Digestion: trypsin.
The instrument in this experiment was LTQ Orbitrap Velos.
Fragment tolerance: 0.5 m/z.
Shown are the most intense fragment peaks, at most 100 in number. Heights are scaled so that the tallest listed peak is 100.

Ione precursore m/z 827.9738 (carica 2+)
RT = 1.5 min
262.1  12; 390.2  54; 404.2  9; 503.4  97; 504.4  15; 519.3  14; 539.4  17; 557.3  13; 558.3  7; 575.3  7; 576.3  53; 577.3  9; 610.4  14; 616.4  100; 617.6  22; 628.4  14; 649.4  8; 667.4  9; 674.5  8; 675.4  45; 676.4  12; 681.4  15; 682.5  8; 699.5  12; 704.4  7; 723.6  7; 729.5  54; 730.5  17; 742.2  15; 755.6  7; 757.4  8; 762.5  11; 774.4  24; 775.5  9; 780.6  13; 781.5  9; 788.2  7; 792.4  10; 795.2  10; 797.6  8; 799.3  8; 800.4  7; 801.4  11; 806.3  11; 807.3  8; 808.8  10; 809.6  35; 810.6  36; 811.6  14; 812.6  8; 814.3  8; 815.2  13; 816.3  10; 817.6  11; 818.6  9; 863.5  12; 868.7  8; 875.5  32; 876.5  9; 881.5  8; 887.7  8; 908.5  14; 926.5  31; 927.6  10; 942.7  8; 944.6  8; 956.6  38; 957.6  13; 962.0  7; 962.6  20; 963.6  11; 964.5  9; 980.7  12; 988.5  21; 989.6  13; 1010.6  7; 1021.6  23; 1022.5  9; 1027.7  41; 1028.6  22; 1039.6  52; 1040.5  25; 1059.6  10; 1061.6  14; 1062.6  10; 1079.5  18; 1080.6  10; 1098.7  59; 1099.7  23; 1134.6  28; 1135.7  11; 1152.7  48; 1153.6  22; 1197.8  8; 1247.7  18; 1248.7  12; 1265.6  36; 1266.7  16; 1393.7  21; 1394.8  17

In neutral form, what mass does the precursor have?
The calculation (m/z − 1.00728) × 2 returns 1653.933 Da.

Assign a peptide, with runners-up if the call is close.
ATLGDVAAQVLLLQSR (99%)

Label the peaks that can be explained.
616.4: y5; 503.4: y4; 1098.7: y10; 390.2: y3; 729.5: y6; 1039.6: b11; 1152.7: b12; 1027.7: y9; 956.6: y8; 1265.6: b13; 926.5: b10; 1134.6: b12-H2O; 1040.5: b11 13C; 1099.7: y10 13C; 1021.6: b11-H2O; 617.6: y5 13C; 1028.6: y9 13C; 1153.6: b12 13C; 1247.7: b13-H2O; 730.5: y6 13C; 539.4: b6-H2O; 1266.7: b13 13C; 504.4: y4 13C; 681.4: b8-H2O; 908.5: b10-H2O; 628.4: b7; 610.4: b7-H2O; 557.3: b6; 957.6: y8 13C; 699.5: b8; 262.1: y2; 927.6: b10 13C; 792.4: y15 2+; 1197.8: y11; 682.5: b8-H2O 13C; 1010.6: y9-NH3